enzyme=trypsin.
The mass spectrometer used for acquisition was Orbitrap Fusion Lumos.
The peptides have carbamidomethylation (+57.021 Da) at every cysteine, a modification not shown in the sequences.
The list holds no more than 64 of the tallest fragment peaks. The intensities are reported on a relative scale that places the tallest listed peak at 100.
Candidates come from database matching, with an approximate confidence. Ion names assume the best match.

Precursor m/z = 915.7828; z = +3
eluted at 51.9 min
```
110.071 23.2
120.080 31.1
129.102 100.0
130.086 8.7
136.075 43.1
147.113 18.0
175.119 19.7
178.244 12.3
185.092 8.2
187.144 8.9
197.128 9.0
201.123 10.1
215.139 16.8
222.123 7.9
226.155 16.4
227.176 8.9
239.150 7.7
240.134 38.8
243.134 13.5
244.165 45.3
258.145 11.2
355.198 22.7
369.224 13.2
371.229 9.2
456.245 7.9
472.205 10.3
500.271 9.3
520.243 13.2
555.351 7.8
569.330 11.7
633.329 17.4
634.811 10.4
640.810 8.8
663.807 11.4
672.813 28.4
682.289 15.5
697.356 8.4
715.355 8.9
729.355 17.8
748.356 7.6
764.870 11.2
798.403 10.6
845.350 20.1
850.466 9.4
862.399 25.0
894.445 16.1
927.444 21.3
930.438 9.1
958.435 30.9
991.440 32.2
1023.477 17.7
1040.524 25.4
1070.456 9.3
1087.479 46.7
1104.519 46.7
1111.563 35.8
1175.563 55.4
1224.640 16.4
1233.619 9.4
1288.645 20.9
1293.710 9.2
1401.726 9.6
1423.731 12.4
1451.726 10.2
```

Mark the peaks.
147.113 is y1; 244.165 is y2; 520.243 is y4; 633.329 is y5; 748.356 is y6; 862.399 is y7; 991.440 is y8; 1104.519 is y9; 1175.563 is y10; 1288.645 is y11; 1401.726 is y12; 682.289 is b5; 845.350 is b6; 958.435 is b7; 1087.479 is b8; 672.813 is b10^2; 729.355 is b11^2; 129.102 is y1-H2O; 130.086 is y1-NH3; 226.155 is y2-H2O; 355.198 is y3-H2O; 456.245 is y4-CH4SO; 569.330 is y5-CH4SO; 798.403 is y7-CH4SO; 927.444 is y8-CH4SO; 1040.524 is y9-CH4SO; 1111.563 is y10-CH4SO; 1224.640 is y11-CH4SO; 239.150 is b2-H2O; 240.134 is b2-NH3; 120.080 is b2-H2O^2; 1023.477 is b8-CH4SO; 1070.456 is b8-NH3; 663.807 is b10-H2O^2; 930.438 is a7; 894.445 is prec-CH4SO^3; 215.139 is internal IE-CO; 227.176 is internal LL; 243.134 is internal IE; 258.145 is internal EK; 371.229 is internal IEK; 472.205 is internal IEND; 500.271 is internal IEKE; 136.075 is imm Y

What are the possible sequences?
KQM(ox)YDYIEKELLAIENDLM(ox)EPK
Assignment confidence: firm
Could also be: none in contention